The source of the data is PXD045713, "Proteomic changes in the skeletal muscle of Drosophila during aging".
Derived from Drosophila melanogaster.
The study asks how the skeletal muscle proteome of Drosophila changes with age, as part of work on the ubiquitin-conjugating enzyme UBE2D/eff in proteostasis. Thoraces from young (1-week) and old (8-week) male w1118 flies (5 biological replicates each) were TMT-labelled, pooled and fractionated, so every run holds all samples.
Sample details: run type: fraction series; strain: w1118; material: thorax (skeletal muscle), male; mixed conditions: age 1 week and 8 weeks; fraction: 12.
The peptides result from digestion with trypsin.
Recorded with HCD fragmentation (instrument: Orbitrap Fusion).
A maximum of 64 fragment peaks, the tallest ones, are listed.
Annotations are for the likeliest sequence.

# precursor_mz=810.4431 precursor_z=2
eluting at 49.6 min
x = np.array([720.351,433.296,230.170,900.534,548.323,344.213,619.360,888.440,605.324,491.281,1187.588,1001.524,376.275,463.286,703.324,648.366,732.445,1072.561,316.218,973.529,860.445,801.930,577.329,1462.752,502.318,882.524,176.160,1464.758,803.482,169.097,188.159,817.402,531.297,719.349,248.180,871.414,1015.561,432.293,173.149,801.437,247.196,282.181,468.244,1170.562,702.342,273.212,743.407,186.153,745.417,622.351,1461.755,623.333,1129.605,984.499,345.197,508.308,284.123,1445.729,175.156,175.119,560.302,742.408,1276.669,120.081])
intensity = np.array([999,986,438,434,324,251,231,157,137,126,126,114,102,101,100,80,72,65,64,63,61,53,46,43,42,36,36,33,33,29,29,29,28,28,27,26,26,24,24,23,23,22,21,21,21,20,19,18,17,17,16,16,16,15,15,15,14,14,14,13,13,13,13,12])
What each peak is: 376.275 = y1+ | 433.296 = y2+ | 548.323 = y3+ | 619.360 = y4+ | 732.445 = y5+ | 803.482 = y6+ | 900.534 = y7+ | 1015.561 = y8+ | 1129.605 = y9+ | 1276.669 = y10+ | 344.213 = b1+ | 491.281 = b2+ | 605.324 = b3+ | 720.351 = b4+ | 817.402 = b5+ | 888.440 = b6+ | 1001.524 = b7+ | 1072.561 = b8+ | 1187.588 = b9+ | 531.297 = y3-NH3+ | 882.524 = y7-H2O+ | 702.342 = b4-H2O+ | 703.324 = b4-NH3+ | 871.414 = b6-NH3+ | 984.499 = b7-NH3+ | 1170.562 = b9-NH3+ | 316.218 = a1+ | 463.286 = a2+ | 577.329 = a3+ | 860.445 = a6+ | 973.529 = a7+ | 801.437 = parent-H2O++ | 801.930 = parent-NH3++ | 169.097 = internal-PA | 282.181 = internal-PAI | 284.123 = internal-DPA | 468.244 = internal-PAIAD | 120.081 = imm(F) | 230.170 = cleaved tag
What it could be:
  [TMT6plex]-NFNDPAIADGK[TMT6plex] (0.99)
Molecular formula: C66[13C]8H116N16[15N]2O22; Intensity explained: 90%; Bond coverage: 10 of 10; Measured neutral mass: 1618.872 Da; Order not shown by the fragments: none